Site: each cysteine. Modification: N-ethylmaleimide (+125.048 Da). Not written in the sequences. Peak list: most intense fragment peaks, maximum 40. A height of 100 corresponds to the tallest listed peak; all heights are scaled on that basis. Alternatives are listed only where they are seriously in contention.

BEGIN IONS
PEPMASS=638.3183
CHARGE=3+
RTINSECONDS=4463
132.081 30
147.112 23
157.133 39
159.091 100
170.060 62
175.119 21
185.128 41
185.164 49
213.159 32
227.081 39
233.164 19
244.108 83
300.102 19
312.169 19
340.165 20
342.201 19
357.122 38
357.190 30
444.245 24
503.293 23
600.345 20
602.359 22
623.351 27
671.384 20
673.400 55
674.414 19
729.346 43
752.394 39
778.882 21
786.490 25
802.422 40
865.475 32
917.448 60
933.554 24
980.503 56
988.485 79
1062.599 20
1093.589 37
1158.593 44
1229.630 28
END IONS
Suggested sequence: WGLVCAGLADMARPAEK, 99%
Modifications: only the fixed ones
Elemental formula: C84H133N23O24S2
Monoisotopic mass: 1911.9335 Da
Bond coverage: 12 of 16
Protein match: Mitochondrial pyruvate carrier 2 (Mpc2, P38718)
Location: 50-66
Residues the ladder does not order: W1-G2, G7-L8, P14-E16
Peak annotations: 147.112 [y1], 444.245 [y4], 600.345 [y5], 671.384 [y6], 802.422 [y7], 917.448 [y8], 988.485 [y9], 1158.593 [y11], 1229.630 [y12], 729.346 [y13(2+)], 778.882 [y14(2+)], 244.108 [b2], 357.190 [b3], 157.133 [internal LA-28], 185.128 [internal LA], 300.102 [internal CA], 357.122 [internal CAG], 159.091 [W immonium]
Probably mixed in: VLEFIAVSQLR (2+, m/z 637.88): 175.119 [y1], 213.159 [b2], 342.201 [b3], 503.293 [y4], 602.359 [y5], 673.400 [y6], 933.554 [y8], 1062.599 [y9]

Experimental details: Sample: Rattus norvegicus. Sample details: material: cardiac mitochondria; treatment: ex vivo ischemia-reperfusion; medium: hyperglycemic Krebs-Henseleit buffer. Protease: trypsin. Measured on Q Exactive HF.